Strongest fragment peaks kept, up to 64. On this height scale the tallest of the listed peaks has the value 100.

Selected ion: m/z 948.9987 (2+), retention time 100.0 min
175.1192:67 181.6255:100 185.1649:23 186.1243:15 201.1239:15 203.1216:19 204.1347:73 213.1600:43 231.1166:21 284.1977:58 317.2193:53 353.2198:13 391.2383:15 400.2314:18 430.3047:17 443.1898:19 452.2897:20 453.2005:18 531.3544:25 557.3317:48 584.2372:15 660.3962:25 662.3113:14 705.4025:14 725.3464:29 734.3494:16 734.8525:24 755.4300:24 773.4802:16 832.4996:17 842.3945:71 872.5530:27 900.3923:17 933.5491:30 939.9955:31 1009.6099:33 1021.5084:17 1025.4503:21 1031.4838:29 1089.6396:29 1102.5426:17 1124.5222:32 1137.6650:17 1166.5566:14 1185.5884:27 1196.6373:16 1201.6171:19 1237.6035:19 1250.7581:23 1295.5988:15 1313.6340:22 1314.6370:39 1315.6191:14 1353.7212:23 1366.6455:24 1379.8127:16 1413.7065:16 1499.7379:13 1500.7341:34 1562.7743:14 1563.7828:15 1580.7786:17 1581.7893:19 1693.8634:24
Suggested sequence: GTNDMQLQHVIETLIGK (prob. 99%)
PTMs: none
Formula: C81H137N23O27S
Calculated monoisotopic mass: 1895.9775 Da
Intensity explained: 41%
Cleavages seen: 11 of 16
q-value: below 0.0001
From protein: T-complex protein 1 subunit epsilon (Cct5, G3H7K5)
Position in protein: 497-513
Organism: Cricetulus griseus
Neutral mass: 1895.983 Da
Labelled peaks: 186.12 y(2)-H2O+ | 204.13 y(2)+ | 284.20 LIG internal | 317.22 y(3)+ | 430.30 y(4)+ | 531.35 y(5)+ | 660.40 y(6)+ | 725.35 b(13)-H2O++ | 734.35 b(13)++ | 734.85 b(13)++ isotope | 755.43 y(13)++ | 773.48 y(7)+ | 872.55 y(8)+ | 940.00 parent-H2O++ | 1009.61 y(9)+ | 1025.45 b(9)+ | 1124.52 b(10)+ | 1137.67 y(10)+ | 1237.60 b(11)+ | 1250.76 y(11)+ | 1366.65 b(12)+ | 1562.77 b(14)-H2O+ | 1563.78 b(14)-H2O+ isotope | 1580.78 b(14)+ | 1581.79 b(14)+ isotope | 1693.86 b(15)+

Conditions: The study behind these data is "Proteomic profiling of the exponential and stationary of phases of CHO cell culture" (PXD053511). This one is from Cricetulus griseus. A non-antibody-producing CHO-K1GS cell line was grown in shake flasks to compare the proteome of exponential and stationary growth phases. Cells were harvested at 96 h (exponential, n = 4 flasks) and at 168 h (stationary, n = 4 flasks) after seeding. Sample conditions: strain: CHO-K1GS (non-antibody producing); material: cell pellet; medium: CD FortiCHO with 4 mM L-glutamine; treatment: cycloheximide before harvest; dose: 100 µg/ml for 5 min; time: 96 h (exponential phase). The protease used was trypsin. The instrument in this experiment was Orbitrap Eclipse; ions were fragmented by HCD.